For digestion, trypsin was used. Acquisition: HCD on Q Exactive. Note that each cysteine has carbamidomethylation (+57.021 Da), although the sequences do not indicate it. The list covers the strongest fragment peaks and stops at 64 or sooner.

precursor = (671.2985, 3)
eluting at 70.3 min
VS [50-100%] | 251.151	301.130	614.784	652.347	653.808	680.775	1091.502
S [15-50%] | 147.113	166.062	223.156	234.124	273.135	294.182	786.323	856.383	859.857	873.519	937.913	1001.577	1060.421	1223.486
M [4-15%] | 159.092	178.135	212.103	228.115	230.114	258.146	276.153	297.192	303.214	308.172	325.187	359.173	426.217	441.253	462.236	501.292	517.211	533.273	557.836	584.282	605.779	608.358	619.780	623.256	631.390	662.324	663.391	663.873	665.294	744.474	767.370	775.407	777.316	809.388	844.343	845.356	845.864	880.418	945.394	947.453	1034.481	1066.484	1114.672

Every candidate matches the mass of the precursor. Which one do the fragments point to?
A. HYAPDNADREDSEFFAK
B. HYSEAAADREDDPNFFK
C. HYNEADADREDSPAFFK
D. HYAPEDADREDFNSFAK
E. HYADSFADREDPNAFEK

B
Matched b and y ions per candidate: 4 for A, 14 for B, 8 for C, 5 for D and 5 for E.

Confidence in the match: 0.99
Annotated peaks:
mz,ion
147.113,y1
273.135,a2
294.182,y2
301.130,b2
359.173,internal-PNF
441.253,y3
517.211,b4
584.282,y9 2+
623.256,b11 2+
652.347,y5
665.294,prec-H2O 3+
680.775,b12 2+
767.370,y6
777.316,b14-H2O 2+
786.323,b14 2+
856.383,y15 2+
859.857,b15 2+
937.913,y16 2+